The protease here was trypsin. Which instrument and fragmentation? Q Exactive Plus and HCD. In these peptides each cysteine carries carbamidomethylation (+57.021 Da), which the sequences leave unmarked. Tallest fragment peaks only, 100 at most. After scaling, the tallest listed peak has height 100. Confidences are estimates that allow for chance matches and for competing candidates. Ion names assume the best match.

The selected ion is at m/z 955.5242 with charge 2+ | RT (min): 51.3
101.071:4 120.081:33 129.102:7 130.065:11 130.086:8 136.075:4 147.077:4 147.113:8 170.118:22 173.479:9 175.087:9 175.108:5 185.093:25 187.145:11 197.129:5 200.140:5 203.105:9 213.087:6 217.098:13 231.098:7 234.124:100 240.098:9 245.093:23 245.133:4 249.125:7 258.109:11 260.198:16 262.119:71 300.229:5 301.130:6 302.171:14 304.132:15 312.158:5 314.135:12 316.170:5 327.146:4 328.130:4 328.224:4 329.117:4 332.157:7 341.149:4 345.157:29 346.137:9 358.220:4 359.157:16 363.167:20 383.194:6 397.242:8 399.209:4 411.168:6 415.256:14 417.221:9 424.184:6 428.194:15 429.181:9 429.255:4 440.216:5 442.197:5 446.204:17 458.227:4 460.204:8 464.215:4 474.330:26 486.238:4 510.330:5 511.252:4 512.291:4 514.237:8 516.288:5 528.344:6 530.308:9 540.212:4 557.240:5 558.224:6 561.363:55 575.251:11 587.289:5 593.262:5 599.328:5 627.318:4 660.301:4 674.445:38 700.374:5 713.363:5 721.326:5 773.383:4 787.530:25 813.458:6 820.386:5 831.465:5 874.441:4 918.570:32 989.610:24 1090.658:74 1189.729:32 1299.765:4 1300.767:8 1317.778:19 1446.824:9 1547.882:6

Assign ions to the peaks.
y1 +K (147.11), y2 +L (260.20), y3 +K(+86.04) (474.33), y4 +S (561.36), y5 +L (674.45), y6 +L (787.53), y7 +M (918.57), y8 +A (989.61), y9 +T (1090.66), y10 +V (1189.73), y11 +Q (1317.78), y12 +E (1446.82), y13 +T (1547.88), b2 +NF (262.12), b3 +T (363.17), b4 +T (464.22), b5 +E (593.26), b7 +QV (820.39), y1-H2O (129.10), y1-NH3 (130.09), y11-H2O (1299.77), y11-NH3 (1300.77), b2-NH3 (245.09), b3-H2O (345.16), b3-NH3 (346.14), b4-H2O (446.20), b5-H2O (575.25), a2 (234.12), int TT-CO (175.11), int TT-H2O (185.09), int TT (203.11), int TE-H2O (213.09), int TE (231.10), int EQ-H2O (240.10), int ML (245.13), int FT (249.13), int EQ (258.11), int K(+86.04)L-CO (300.23), int SK(+86.04) (302.17), int TAM (304.13), int AML (316.17), int K(+86.04)L (328.22), int TEQ-H2O (341.15), int TEQ (359.16), int LSK(+86.04) (415.26), int TAML (417.22), int AMLL (429.26), int TEQV (458.23), int TTEQ (460.20), int LLSK(+86.04) (528.34), Q immonium (101.07), F immonium (120.08)

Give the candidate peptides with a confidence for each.
NFTTEQVTAMLLSK(+86.04)LK
Chance of being right: 90%

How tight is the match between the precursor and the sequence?
Theoretical m/z 955.5188; mass error +5.6 ppm.

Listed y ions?
y1, y2, y3, y4, y5, y6, y7, y8, y9, y10, y11, y12 and y13.